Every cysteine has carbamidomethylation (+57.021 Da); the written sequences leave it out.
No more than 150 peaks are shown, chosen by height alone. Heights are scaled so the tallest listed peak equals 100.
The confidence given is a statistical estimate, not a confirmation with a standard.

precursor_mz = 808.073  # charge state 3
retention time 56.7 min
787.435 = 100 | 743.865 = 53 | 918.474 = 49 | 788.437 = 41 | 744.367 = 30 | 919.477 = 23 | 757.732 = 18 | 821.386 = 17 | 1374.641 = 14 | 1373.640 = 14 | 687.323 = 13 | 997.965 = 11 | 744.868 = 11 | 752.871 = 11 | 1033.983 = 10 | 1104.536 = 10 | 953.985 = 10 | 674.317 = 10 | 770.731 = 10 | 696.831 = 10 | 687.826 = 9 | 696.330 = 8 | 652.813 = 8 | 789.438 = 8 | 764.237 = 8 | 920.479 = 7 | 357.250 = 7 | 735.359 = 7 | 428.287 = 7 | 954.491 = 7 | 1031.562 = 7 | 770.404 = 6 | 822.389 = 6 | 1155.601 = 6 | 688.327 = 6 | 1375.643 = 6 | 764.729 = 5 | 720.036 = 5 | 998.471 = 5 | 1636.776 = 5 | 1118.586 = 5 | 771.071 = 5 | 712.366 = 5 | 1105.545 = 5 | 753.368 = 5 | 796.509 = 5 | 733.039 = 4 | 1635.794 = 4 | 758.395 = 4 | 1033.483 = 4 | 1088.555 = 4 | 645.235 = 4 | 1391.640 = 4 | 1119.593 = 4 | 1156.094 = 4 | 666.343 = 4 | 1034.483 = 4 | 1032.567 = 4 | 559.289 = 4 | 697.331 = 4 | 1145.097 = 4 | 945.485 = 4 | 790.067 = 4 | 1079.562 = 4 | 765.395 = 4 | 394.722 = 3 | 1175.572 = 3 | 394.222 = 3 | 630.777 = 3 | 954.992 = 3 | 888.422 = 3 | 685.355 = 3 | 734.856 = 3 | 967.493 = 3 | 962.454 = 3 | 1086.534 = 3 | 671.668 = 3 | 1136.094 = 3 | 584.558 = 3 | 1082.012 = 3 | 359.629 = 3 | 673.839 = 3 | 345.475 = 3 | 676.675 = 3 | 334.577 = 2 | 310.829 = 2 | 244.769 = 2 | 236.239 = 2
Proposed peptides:
#1 ILCTADFPSVAESLMPDFAPIK - 0.99
Calculated mass: 2421.1960 Da
Bonds covered: 11 of 21
From protein: 4,4'-diapophytoene desaturase (4,4'-diaponeurosporene-forming) (crtN, Q99R76)
Taxon: Staphylococcus aureus
Residues the ladder does not order: I1-A5, P8-V10, P16-F18, P20-K22
Peak labels:
y_3 +PIK	357.250
y_4 +A	428.287
y_7 +PDF	787.435
y_7 2+	394.222
y_8 +M	918.474
y_9 +L	1031.562
y_10 +S	1118.586
b_5	559.289
b_6 +D	674.317
b_7 +F	821.386
b_10 +PSV	1104.536
b_11 +A	1175.572
b_13 +ES	1391.640
b_15 +LM	1635.794
y_7-NH3	770.404
b_10-H2O	1086.534
b_13-H2O	1373.640
y_7 2+ 13C	394.722
y_7 13C	788.437
y_7 13C2	789.438
b_7 13C	822.389
y_8 13C	919.477
y_8 13C2	920.479
y_9 13C	1032.567
b_10 13C	1105.545
y_10 13C	1119.593
b_13-H2O 13C	1374.641
b_13-H2O 13C2	1375.643

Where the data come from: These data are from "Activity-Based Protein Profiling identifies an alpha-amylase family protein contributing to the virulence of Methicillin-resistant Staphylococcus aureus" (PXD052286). Species of origin: Staphylococcus aureus. Digestion of the proteins employed trypsin. For these measurements the instrument was LTQ Orbitrap and fragmentation was done by CID.